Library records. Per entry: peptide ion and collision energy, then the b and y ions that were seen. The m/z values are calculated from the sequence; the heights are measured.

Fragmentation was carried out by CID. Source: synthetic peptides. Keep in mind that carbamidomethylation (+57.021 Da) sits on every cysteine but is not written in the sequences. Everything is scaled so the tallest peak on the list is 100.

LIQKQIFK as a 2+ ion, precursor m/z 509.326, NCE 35
147.113; 4 <y1>
227.175; 21 <b2>
242.168; 4 <b4^2+>
268.166; 3 <y4^2+>
294.181; 21 <y2>
355.234; 13 <b3>
362.739; 2 <b6^2+>
396.242; 28 <y6^2+>
407.265; 11 <y3>
436.274; 2 <b7^2+>
452.784; 66 <y7^2+>
483.329; 8 <b4>
535.324; 22 <y4>
611.388; 8 <b5>
663.419; 44 <y5>
724.472; 19 <b6>
791.477; 100 <y6>
871.540; 30 <b7>
904.561; 3 <y7>

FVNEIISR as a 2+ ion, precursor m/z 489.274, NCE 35
175.119; 3 <y1>
247.144; 30 <b2>
262.151; 15 <y2>
361.187; 9 <b3>
366.206; 6 <y6^2+>
375.235; 30 <y3>
415.740; 7 <y7^2+>
603.314; 18 <b5>
617.362; 13 <y5>
716.398; 52 <b6>
731.405; 100 <y6>
830.473; 3 <y7>

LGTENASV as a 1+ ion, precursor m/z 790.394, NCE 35
390.198; 11 <y4>
401.203; 8 <b4>
515.246; 26 <b5>
519.241; 7 <y5>
586.283; 100 <b6>
620.289; 35 <y6>
673.315; 79 <b7>
677.310; 4 <y7>

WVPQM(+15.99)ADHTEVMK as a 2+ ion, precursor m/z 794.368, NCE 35
607.312; 1 <y5>
651.794; 100 <y11^2+>
701.329; 2 <y12^2+>
721.316; 2 <b12^2+>
744.371; 2 <y6>
859.398; 1 <y7>
930.435; 2 <y8>
981.425; 2 <b8>
1077.470; 2 <y9>
1302.582; 8 <y11>
1310.583; 2 <b11>
1441.624; 1 <b12>

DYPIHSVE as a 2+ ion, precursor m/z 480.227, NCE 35
148.060; 9 <y1>
247.129; 2 <y2>
279.098; 27 <b2>
334.161; 1 <y3>
341.182; 53 <y6^2+>
376.150; 2 <b3>
406.701; 13 <b7^2+>
422.714; 10 <y7^2+>
471.220; 27 <y4>
489.234; 1 <b4>
584.304; 5 <y5>
626.293; 2 <b5>
681.357; 100 <y6>
713.325; 2 <b6>
812.394; 26 <b7>

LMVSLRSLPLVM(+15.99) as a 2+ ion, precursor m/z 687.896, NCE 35
265.122; 6 <y2>
475.258; 78 <y4>
555.839; 4 <b10^2+>
565.834; 2 <y10^2+>
588.343; 2 <y5>
605.373; 9 <b11^2+>
675.375; 2 <y6>
700.417; 4 <b6>
787.449; 3 <b7>
831.476; 3 <y7>
900.534; 100 <b8>
997.586; 2 <b9>
1031.592; 3 <y9>
1110.670; 10 <b10>
1130.660; 3 <y10>
1209.739; 23 <b11>

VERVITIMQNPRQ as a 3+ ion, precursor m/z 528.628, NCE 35
200.619; 5 <y3^2+>
229.118; 2 <b2>
242.648; 3 <b4^2+>
257.640; 6 <y4^2+>
299.190; 3 <b5^2+>
303.178; 3 <y2>
321.670; 14 <y5^2+>
349.713; 6 <b6^2+>
385.219; 2 <b3>
387.190; 46 <y6^2+>
400.230; 80 <y3>
406.255; 28 <b7^2+>
443.732; 13 <y7^2+>
471.776; 37 <b8^2+>
484.288; 5 <b4>
494.256; 13 <y8^2+>
514.273; 76 <y4>
535.805; 4 <b9^2+>
550.798; 2 <y9^2+>
592.826; 68 <b10^2+>
597.372; 16 <b5>
600.332; 2 <y10^2+>
641.353; 7 <b11^2+>
642.332; 80 <y5>
678.382; 2 <y11^2+>
698.420; 24 <b6>
719.403; 100 <b12^2+>
742.904; 3 <y12^2+>
773.372; 31 <y6>
811.504; 57 <b7>
886.456; 2 <y7>
942.544; 14 <b8>
987.504; 1 <y8>
1070.603; 4 <b9>

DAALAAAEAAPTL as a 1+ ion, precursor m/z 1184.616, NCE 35
513.267; 3 <b6>
584.304; 5 <b7>
713.346; 9 <b8>
784.384; 37 <b9>
855.421; 100 <b10>
952.473; 2 <b11>
1053.521; 6 <b12>

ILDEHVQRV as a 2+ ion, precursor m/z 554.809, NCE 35
227.175; 9 <b2>
274.187; 14 <y2>
319.690; 11 <y5^2+>
342.202; 14 <b3>
384.212; 14 <y6^2+>
402.246; 39 <y3>
441.725; 70 <y7^2+>
471.245; 5 <b4>
496.270; 100 <b8^2+>
498.267; 55 <y8^2+>
501.314; 34 <y4>
608.304; 16 <b5>
638.373; 34 <y5>
707.372; 23 <b6>
767.416; 18 <y6>
835.431; 9 <b7>
882.443; 45 <y7>
995.527; 2 <y8>

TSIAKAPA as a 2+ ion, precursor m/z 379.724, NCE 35
187.108; 10 <y2>
189.087; 47 <b2>
258.145; 5 <y3>
285.684; 31 <y6^2+>
286.674; 5 <b6^2+>
302.171; 18 <b3>
329.200; 10 <y7^2+>
335.200; 8 <b7^2+>
373.208; 23 <b4>
386.240; 8 <y4>
457.277; 72 <y5>
501.303; 6 <b5>
570.361; 100 <y6>
572.340; 11 <b6>
657.393; 4 <y7>

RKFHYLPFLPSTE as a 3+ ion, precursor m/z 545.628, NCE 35
249.108; 3 <y2>
423.243; 5 <b6^2+>
433.193; 23 <y4>
601.845; 100 <b9^2+>
650.372; 3 <b10^2+>
693.345; 9 <y6>
744.411; 15 <b12^2+>

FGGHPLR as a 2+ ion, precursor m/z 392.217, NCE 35
175.119; 9 <y1>
200.092; 1 <b4^2+>
205.097; 6 <b2>
262.119; 27 <b3>
288.203; 3 <y2>
290.172; 25 <y5^2+>
318.682; 48 <y6^2+>
385.256; 100 <y3>
399.178; 19 <b4>
496.230; 2 <b5>
522.315; 7 <y4>
579.336; 11 <y5>
609.314; 6 <b6>
636.358; 10 <y6>

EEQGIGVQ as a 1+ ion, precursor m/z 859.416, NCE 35
259.092; 2 <b2>
303.166; 2 <y3>
387.151; 2 <b3>
416.250; 6 <y4>
444.173; 2 <b4>
473.272; 15 <y5>
557.257; 34 <b5>
601.330; 22 <y6>
614.278; 11 <b6>
713.346; 100 <b7>
730.373; 1 <y7>

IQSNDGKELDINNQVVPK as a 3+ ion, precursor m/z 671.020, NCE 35
242.150; 5 <b2>
244.166; 23 <y2>
343.234; 6 <y3>
442.302; 2 <y4>
456.269; 2 <y8^2+>
493.251; 1 <b9^2+>
513.783; 1 <y9^2+>
550.765; 8 <b10^2+>
558.252; 2 <b5>
570.361; 3 <y5>
607.307; 5 <b11^2+>
634.846; 1 <y11^2+>
684.404; 4 <y6>
721.350; 1 <b13^2+>
727.404; 5 <y13^2+>
743.368; 1 <b7>
784.918; 4 <y14^2+>
798.447; 10 <y7>
834.913; 17 <b15^2+>
841.939; 6 <y15^2+>
872.411; 2 <b8>
884.447; 94 <b16^2+>
885.455; 100 <y16^2+>
911.531; 3 <y8>
932.974; 2 <b17^2+>
949.484; 3 <y17^2+>
985.495; 2 <b9>
1026.558; 3 <y9>
1100.522; 3 <b10>
1213.606; 2 <b11>